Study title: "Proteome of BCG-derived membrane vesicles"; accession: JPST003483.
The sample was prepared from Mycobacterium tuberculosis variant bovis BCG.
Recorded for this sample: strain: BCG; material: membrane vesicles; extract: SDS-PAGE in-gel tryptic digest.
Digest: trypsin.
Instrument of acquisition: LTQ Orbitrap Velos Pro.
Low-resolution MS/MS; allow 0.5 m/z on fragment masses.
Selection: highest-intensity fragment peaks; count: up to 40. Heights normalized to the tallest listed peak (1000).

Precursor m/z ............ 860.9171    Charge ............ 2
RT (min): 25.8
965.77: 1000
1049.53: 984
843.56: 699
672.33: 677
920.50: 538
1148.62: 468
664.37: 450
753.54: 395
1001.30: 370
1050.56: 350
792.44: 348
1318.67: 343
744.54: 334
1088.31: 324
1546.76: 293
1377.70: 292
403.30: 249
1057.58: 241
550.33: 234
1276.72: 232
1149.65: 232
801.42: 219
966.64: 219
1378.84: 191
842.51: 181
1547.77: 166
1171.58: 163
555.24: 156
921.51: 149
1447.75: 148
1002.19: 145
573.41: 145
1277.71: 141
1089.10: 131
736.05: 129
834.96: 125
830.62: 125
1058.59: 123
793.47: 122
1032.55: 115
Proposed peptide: [Carbamidomethyl]-SAQTQVEQQNFEVR
How sure: more likely than not, 70%
Next best: something else [less likely, 30%]
Peaks accounted for:
y3: 403.30
y4: 550.33
b5-18: 555.24
b5: 573.41
y5: 664.37
b6: 672.33
y12-18(2+): 744.54
y12(2+): 753.54
y6: 792.44
y6 isotope: 793.47
b7: 801.42
y7: 920.50
y7 isotope: 921.51
y8-17: 1032.55
y8: 1049.53
y8 isotope: 1050.56
b9: 1057.58
b9 isotope: 1058.59
y9: 1148.62
y9 isotope: 1149.65
b10: 1171.58
y10: 1276.72
y10 isotope: 1277.71
b11: 1318.67
y11: 1377.70
y11 isotope: 1378.84
b12: 1447.75
b13: 1546.76
b13 isotope: 1547.77